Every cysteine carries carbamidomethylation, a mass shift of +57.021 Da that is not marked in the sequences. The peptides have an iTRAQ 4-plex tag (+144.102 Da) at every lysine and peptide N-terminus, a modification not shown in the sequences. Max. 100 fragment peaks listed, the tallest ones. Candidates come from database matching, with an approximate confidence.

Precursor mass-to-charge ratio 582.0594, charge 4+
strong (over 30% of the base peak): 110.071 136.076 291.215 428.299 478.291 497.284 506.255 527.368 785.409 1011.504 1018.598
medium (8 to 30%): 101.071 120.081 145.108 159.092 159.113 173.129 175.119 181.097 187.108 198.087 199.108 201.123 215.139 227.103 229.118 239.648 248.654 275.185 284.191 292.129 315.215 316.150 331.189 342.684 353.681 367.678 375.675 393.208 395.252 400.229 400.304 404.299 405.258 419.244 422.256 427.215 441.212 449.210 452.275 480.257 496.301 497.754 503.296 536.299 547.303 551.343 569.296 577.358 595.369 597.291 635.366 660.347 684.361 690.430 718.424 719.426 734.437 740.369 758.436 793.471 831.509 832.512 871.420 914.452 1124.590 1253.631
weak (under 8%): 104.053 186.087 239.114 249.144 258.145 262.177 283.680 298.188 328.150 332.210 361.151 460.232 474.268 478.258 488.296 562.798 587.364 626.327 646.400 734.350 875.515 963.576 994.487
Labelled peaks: 175.12 (y1) | 419.24 (y3) | 547.30 (y4) | 684.36 (y5) | 342.68 (y5 2+) | 785.41 (y6) | 393.21 (y6 2+) | 914.45 (y7) | 1011.50 (y8) | 506.26 (y8 2+) | 1124.59 (y9) | 562.80 (y9 2+) | 1253.63 (y10) | 395.25 (b2) | 496.30 (b3) | 248.65 (b3 2+) | 595.37 (b4) | 298.19 (b4 2+) | 758.44 (b5) | 994.49 (y8-NH3) | 478.29 (b3-H2O) | 239.65 (b3-H2O 2+) | 577.36 (b4-H2O) | 478.26 (b7-H2O 2+) | 316.15 (int SVE) | 328.15 (int PET) | 101.07 (immonium Q) | 104.05 (immonium M) | 110.07 (immonium H) | 136.08 (immonium Y) | 145.11 (whole tag)
What it could be:
* LHTVYQSVELPETHQMLR	99%
Calculated mass: 2324.2069 Da
Backbone bonds with an ion: 13 of 17
Protein's organism: Mus musculus
Precursor neutral mass: 2324.208 Da
Order taken from the database: L1-H2, Q6-V8, M16-L17

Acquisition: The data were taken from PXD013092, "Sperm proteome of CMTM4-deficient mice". The specimen is from Mus musculus. The sample: material: sperm; itraq mix: Cmtm4 knockout and wild type. Proteolysis: trypsin. Source instrument: Q Exactive.